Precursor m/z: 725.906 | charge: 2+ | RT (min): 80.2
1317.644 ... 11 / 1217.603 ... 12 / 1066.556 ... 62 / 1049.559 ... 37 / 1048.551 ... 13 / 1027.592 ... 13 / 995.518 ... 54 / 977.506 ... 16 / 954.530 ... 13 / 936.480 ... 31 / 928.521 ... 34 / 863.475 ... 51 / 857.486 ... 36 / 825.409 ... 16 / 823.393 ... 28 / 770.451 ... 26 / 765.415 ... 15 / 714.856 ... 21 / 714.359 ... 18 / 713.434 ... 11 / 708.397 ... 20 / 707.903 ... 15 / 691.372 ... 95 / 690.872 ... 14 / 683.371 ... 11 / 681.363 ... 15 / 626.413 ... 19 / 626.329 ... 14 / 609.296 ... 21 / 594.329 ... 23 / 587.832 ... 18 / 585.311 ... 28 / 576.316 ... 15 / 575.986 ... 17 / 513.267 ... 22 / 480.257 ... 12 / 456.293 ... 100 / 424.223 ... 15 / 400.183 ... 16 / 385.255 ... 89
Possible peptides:
1. YLFVASGSGIAPLR [very high]
Calculated monoisotopic mass: 1449.7980 Da
Share of listed intensity explained: 51%
Bonds covered: 9 of 13
Residues whose order the peaks leave open: Y1-L2, G9-I10, P12-R14
Fragment assignments:
456.293	y4
385.255	y3
1066.556	b11
995.518	b10
857.486	y9
928.521	y10
770.451	y8
594.329	b5
587.832	y12 2+
977.506	b10-H2O
825.409	b8
576.316	b5-H2O
681.363	b6
424.223	b3
1048.551	b11-H2O
1027.592	y11
713.434	y7

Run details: The sample: organism: acid mine drainage microbial community; material: biofilm; time: time point 0; setting: laboratory bioreactor, 40 °C, aerobic. Proteins were digested with trypsin. Instrument: LTQ Orbitrap Velos (fragmentation by CID).